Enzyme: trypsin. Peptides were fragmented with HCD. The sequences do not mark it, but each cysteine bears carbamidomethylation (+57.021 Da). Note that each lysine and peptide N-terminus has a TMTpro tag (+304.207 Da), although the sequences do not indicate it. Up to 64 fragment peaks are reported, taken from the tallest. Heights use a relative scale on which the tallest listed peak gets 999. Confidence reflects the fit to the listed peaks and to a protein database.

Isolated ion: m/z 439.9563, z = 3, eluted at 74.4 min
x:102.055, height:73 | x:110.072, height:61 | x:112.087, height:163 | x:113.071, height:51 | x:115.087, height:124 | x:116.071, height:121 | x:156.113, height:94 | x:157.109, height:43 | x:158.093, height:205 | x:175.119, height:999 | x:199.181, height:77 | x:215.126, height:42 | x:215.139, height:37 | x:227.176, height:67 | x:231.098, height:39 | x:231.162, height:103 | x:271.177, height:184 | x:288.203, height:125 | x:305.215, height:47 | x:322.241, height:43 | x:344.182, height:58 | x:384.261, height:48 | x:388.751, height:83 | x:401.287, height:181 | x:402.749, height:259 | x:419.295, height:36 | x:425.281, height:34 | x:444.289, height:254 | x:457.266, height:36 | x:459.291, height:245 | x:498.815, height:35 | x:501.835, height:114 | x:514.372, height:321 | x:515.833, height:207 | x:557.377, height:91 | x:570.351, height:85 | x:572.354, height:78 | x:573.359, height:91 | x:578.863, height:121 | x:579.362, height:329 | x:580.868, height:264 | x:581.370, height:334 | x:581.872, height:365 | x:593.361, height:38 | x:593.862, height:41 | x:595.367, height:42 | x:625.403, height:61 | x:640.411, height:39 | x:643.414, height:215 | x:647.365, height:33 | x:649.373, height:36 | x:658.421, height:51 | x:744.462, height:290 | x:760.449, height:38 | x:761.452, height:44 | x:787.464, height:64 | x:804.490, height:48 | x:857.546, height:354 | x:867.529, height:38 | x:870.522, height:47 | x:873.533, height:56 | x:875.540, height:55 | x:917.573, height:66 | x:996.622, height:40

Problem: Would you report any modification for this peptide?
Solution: Negative.

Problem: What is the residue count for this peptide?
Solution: A total of 8 residues.

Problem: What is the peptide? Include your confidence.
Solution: RLTELLLR, very high, 99%

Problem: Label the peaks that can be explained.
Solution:
* 175.12 = y1+
* 288.20 = y2+
* 401.29 = y3+
* 514.37 = y4+
* 643.41 = y5+
* 744.46 = y6+
* 857.55 = y7+
* 231.16 = b1++
* 804.49 = b4+
* 402.75 = b4++
* 917.57 = b5+
* 459.29 = b5++
* 515.83 = b6++
* 157.11 = y1-H2O+
* 158.09 = y1-NH3+
* 271.18 = y2-NH3+
* 384.26 = y3-NH3+
* 625.40 = y5-H2O+
* 557.38 = b2-NH3+
* 658.42 = b3-NH3+
* 787.46 = b4-NH3+
* 199.18 = internal-LL-CO
* 215.14 = internal-LT
* 227.18 = internal-LL
* 231.10 = internal-TE
* 344.18 = internal-LTE
* 457.27 = internal-LTEL
* 102.06 = Imm-E
* 112.09 = Imm-R-NH3
* 305.22 = whole tag

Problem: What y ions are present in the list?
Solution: y1, y2, y3, y4, y5, y6 and y7.

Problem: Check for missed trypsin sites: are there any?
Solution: Yes: after R1 (1 in all).

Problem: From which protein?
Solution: NADPH:adrenodoxin oxidoreductase, mitochondrial (FDXR, P22570, Homo sapiens), residues 275 to 282.

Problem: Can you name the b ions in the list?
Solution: b1, b4, b5 and b6.